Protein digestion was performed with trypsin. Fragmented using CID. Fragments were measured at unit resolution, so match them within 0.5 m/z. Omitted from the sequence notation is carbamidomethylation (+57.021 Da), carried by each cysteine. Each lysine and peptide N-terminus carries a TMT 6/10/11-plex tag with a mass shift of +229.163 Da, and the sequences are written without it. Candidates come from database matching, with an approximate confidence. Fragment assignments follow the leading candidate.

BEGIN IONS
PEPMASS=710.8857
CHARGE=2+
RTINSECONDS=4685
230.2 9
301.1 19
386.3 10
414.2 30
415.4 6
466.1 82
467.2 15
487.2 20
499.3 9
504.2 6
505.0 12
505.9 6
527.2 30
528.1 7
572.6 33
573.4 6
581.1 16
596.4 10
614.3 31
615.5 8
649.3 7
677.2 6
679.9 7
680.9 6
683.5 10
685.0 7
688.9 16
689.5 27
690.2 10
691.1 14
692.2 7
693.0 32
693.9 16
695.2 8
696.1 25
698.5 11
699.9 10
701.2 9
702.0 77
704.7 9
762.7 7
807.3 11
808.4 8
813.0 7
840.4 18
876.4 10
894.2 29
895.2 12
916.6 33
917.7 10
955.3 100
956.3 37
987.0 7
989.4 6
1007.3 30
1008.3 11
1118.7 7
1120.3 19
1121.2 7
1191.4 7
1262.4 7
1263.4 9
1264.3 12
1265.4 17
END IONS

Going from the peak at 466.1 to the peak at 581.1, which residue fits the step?
Measured gap 115.0 versus residue mass 115.0: a match to aspartate (D).

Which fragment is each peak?
- b7, 955.3
- y3, 466.1
- precursor-H2O²⁺, 702.0
- b7 isotope, 956.3
- b4, 614.3
- y8, 1007.3
- b2, 414.2
- b3, 527.2
- y7, 894.2
- y9, 1120.3
- b1, 301.1
- b6, 840.4
- y4, 581.1
- y3 isotope, 467.2
- y7 isotope, 895.2
- y6, 807.3
- y8 isotope, 1008.3
- b4-H2O, 596.4
- a2, 386.3
- a3, 499.3
- y9 isotope, 1121.2
- b3 isotope, 528.1
- y8-H2O, 989.4
- y8²⁺, 504.2

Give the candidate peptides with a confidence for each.
ALLSPEDYQR
Posterior probability: 0.99